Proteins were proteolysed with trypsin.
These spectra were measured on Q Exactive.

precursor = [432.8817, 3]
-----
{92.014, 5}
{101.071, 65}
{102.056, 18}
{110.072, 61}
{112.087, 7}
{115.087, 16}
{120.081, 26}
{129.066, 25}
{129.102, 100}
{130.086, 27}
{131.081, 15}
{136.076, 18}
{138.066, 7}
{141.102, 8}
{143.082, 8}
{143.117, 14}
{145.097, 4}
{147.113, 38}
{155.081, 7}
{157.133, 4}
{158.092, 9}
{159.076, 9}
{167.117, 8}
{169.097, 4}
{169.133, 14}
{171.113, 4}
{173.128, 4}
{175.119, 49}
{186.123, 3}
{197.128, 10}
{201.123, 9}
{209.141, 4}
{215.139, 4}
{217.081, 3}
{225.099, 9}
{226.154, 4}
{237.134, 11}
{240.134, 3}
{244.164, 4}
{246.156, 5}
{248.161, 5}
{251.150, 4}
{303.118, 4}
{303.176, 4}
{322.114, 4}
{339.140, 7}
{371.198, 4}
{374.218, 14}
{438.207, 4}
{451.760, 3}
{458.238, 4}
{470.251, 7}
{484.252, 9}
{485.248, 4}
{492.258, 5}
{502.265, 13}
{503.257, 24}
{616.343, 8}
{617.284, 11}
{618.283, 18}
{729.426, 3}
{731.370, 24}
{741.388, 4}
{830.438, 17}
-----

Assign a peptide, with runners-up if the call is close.
GANSHVLDEAQR (confident)

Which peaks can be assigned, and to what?
ion	m/z
a2	101.071
immonium E	102.056
immonium H	110.072
immonium R-NH3	112.087
b2	129.066
y1-NH3	158.092
y1	175.119
b3-H2O	225.099
y2	303.176
internal NSH	339.140
y3	374.218
internal NSHV	438.207
y8^2	484.252
y4-H2O	485.248
y4	503.257
y5	618.283
y6	731.370
y7	830.438

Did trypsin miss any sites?
There are none.

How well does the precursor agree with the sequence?
Against the calculated m/z of 432.8812, the error is +1.1 ppm.

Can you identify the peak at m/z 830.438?
That peak, m/z 830.438, is y7: the last 7 residues (VLDEAQR), charge 1+.